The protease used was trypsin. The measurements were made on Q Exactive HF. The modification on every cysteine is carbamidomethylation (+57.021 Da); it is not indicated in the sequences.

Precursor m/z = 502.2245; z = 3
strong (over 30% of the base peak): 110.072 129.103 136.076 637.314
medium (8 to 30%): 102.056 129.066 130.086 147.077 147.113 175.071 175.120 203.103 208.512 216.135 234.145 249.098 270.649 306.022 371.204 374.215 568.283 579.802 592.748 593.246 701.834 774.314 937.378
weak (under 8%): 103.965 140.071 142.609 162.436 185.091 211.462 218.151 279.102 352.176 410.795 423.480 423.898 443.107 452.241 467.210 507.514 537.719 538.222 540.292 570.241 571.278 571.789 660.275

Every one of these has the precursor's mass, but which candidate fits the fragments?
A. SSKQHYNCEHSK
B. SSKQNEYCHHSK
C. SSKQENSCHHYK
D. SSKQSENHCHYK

A, namely SSKQHYNCEHSK. Per candidate, the matched b and y ions number 9 for A, 5 for B, 3 for C and 3 for D.

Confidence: 0.99
Peak identities:
  102.056 immonium E
  110.072 immonium H
  129.103 y_1-H2O
  130.086 y_1-NH3
  136.076 immonium Y
  147.077 a_2
  147.113 y_1
  175.071 b_2
  216.135 y_2-H2O
  234.145 y_2
  371.204 y_3
  537.719 y_8(2+)
  538.222 y_8(2+) iso1
  540.292 a_5
  568.283 b_5
  592.748 y_9-H2O(2+)
  593.246 y_9-NH3(2+)
  660.275 y_5
  774.314 y_6
  937.378 y_7